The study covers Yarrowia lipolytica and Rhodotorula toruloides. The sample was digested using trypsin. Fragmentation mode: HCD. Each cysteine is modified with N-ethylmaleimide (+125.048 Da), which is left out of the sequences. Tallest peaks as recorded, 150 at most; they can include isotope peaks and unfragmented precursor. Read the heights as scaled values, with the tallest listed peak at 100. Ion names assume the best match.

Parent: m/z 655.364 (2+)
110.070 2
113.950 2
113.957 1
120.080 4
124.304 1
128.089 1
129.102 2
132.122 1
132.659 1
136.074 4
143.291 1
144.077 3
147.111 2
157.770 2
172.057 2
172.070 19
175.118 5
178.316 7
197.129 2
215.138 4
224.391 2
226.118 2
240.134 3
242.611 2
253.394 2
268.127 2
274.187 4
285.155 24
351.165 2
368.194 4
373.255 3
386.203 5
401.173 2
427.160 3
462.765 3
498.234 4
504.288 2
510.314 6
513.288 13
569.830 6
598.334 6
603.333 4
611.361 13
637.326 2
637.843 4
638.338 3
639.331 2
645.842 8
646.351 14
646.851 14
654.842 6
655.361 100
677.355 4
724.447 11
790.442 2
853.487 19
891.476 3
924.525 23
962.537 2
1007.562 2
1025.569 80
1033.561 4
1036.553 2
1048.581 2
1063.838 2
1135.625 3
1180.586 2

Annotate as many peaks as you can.
- y1 +R, 175.118
- y2 +V, 274.187
- y3 +V, 373.255
- y4 +H, 510.314
- y5 +T, 611.361
- y6 +L, 724.447
- y7 +E, 853.487
- y8 +A, 924.525
- y8(2+), 462.765
- y9 +T, 1025.569
- y9(2+), 513.288
- y10(2+) +I, 569.830
- b2 +NG, 172.070
- b3 +I, 285.155
- b4 +T, 386.203
- y9-18, 1007.562
- y9-18(2+), 504.288
- b3-17, 268.127
- b4-18, 368.194
- a2, 144.077
- precursor-18(2+), 646.351
- precursor-17(2+), 646.851
- precursor(2+), 655.361
- IT-18 internal, 197.129
- IT internal, 215.138
- immonium H, 110.070

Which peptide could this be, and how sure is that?
NGITAELTHVVR - firm, 99%

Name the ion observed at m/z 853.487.
Ion: y7. m/z: 853.487. Corresponds to the last 7 residues (ELTHVVR), charge 1+.